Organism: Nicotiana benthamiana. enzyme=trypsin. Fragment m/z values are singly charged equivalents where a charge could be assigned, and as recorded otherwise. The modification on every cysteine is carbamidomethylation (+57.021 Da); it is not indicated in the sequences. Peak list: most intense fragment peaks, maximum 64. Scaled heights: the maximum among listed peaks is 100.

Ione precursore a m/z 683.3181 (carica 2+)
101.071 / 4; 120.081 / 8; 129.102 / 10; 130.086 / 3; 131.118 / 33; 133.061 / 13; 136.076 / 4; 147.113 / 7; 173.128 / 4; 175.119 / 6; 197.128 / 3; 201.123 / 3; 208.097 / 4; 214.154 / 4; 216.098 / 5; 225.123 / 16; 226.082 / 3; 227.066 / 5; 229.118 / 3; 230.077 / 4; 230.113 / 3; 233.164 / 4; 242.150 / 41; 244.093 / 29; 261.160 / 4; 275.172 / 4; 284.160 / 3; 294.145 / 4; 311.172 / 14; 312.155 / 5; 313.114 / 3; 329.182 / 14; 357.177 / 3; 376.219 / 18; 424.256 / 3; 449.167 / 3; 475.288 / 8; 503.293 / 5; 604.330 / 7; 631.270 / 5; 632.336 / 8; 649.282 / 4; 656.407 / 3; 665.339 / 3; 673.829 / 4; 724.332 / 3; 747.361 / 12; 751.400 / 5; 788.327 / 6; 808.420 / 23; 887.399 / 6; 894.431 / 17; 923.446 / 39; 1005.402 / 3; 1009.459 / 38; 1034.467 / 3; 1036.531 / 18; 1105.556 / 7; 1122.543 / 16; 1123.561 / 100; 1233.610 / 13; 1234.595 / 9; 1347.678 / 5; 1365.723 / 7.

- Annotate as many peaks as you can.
  101.071: immonium Q
120.081: immonium F
175.119: y1
216.098: a2
226.082: b2-H2O
227.066: b2-NH3
244.093: b2
329.182: a3
357.177: b3
503.293: y4
632.336: y5
747.361: y6
894.431: y7
1009.459: y8
1122.543: y9

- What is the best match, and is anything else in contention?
  DQLDFDESQLR
ID confidence: 0.99
Close rivals: none